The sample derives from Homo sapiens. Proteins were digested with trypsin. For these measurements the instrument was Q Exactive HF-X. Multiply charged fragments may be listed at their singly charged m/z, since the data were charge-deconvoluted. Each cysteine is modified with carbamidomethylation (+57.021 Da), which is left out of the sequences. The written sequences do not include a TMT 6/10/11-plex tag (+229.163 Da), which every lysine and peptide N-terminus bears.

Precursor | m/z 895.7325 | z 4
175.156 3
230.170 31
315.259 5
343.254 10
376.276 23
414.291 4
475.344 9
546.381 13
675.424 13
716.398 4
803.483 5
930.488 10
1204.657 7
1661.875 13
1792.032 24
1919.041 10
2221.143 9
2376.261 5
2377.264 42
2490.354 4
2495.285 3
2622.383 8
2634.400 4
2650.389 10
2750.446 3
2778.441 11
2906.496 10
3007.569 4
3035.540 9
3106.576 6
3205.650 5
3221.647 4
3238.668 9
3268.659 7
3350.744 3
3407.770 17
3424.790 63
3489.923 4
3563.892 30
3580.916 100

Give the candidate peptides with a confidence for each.
IACAAVDCVKDKNQDLCQQEAVK
Confidence: 99%

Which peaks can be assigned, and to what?
* 230.170 = whole tag
* 315.259 = a1
* 343.254 = b1
* 376.276 = y1
* 414.291 = b2
* 475.344 = y2
* 546.381 = y3
* 675.424 = y4
* 716.398 = b5
* 803.483 = y5
* 930.488 = b7
* 1204.657 = y8
* 1661.875 = b11
* 1919.041 = y12
* 2376.261 = b15

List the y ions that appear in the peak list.
y1, y2, y3, y4, y5, y8 and y12.